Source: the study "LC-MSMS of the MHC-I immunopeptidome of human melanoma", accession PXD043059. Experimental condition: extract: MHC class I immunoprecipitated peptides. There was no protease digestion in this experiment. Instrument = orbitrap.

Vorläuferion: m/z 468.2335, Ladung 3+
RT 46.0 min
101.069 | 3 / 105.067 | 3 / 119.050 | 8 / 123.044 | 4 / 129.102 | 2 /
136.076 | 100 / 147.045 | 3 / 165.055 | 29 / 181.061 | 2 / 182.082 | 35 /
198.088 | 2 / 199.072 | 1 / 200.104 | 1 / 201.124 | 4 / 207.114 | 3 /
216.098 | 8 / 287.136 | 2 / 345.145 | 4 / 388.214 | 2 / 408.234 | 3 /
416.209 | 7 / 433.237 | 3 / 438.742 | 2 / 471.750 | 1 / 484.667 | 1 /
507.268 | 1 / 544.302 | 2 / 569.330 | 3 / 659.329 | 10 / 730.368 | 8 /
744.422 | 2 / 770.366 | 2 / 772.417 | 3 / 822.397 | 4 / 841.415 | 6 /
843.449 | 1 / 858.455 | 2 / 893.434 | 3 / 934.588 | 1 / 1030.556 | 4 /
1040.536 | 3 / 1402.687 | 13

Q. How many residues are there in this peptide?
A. Number of residues: 11.

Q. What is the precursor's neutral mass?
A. Neutral mass = 3 × (m/z − 1.00728) = 1401.679 Da.

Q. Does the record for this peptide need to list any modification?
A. Nope.

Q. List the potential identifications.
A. RQMKDISQAYY
Probability correct: 0.99
Could also be: none close

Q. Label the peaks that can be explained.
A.
136.076: immonium Y
182.082: y1
198.088: internal-SQ-H2O
200.104: internal-QA
201.124: internal-IS
216.098: internal-SQ
287.136: internal-SQA
345.145: y2
388.214: a3
416.209: b3
544.302: b4
659.329: b5
744.422: a6
772.417: b6
1040.536: b9-H2O
1402.687: prec